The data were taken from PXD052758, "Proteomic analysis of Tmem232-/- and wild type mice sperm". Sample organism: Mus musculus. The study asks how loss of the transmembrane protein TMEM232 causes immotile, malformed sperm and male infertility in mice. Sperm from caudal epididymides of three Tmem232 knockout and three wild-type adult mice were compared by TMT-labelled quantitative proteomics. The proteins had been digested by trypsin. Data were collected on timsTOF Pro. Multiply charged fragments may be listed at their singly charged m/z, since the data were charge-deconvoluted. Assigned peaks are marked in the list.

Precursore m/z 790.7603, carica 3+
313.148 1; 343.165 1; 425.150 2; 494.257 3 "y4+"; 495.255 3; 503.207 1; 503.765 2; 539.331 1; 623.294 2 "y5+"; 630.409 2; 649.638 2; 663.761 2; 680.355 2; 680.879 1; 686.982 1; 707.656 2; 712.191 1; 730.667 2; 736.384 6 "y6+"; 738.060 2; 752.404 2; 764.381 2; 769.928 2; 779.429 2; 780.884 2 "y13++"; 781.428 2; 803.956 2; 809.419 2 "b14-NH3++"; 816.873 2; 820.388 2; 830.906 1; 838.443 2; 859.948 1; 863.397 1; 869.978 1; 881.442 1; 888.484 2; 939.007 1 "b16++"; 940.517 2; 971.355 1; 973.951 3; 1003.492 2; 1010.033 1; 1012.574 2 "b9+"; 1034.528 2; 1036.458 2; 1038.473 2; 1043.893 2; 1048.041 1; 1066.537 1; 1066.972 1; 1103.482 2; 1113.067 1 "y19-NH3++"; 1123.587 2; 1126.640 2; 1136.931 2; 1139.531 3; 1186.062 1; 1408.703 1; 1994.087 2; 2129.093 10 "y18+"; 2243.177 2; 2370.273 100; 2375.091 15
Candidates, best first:
#1 KILDNLISDLLC[Carbamidomethyl]HVIEPSYK (90%)
Modified residues: carbamidomethylation on C12
Elemental formula: C107H176N26O32S
Precursor mass error: -3.1 ppm
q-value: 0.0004
Taxon: Mus musculus
Precursor neutral mass: 2369.259 Da